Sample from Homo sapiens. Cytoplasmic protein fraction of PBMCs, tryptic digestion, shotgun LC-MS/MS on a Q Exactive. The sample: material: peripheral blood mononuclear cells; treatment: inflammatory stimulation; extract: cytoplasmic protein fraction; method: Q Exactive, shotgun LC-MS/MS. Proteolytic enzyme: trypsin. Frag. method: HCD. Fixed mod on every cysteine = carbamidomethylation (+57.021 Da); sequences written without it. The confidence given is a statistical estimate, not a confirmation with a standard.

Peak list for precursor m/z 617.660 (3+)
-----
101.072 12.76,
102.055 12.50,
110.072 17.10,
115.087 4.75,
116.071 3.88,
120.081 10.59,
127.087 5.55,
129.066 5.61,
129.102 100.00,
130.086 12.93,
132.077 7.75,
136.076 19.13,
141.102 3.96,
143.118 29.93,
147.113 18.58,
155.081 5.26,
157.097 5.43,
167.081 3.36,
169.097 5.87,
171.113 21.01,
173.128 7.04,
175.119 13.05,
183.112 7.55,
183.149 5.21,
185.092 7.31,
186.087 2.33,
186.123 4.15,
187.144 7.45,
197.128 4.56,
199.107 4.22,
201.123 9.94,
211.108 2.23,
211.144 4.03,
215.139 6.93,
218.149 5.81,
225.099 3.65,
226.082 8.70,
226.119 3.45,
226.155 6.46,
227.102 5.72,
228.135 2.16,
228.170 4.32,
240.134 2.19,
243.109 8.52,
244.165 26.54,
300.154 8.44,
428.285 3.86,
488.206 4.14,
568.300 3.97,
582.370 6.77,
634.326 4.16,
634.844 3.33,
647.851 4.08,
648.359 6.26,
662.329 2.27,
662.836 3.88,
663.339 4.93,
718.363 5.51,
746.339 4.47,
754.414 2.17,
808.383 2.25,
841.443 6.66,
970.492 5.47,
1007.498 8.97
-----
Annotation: 101.072 is immonium Q, 102.055 is immonium E, 110.072 is immonium H, 129.102 is y1-H2O, 130.086 is y1-NH3, 143.118 is a2, 147.113 is y1, 171.113 is b2, 300.154 is b3, 428.285 is y4-NH3, 582.370 is y5, 634.326 is y12++, 662.836 is y13++, 663.339 is b7-H2O, 718.363 is y14-NH3++, 754.414 is y7, 841.443 is y8, 970.492 is y9
Leading candidate: AVEVQGPSLESGDHGKIK
Posterior probability: 0.99
Theoretical neutral mass: 1849.9534 Da | Bonds covered: 9 of 17 | Organism: Homo sapiens | Observed mass: 1849.958 Da | Residues whose order the peaks leave open: A1-V2, V4-Q5, P7-L9, G12-D13, H14-I17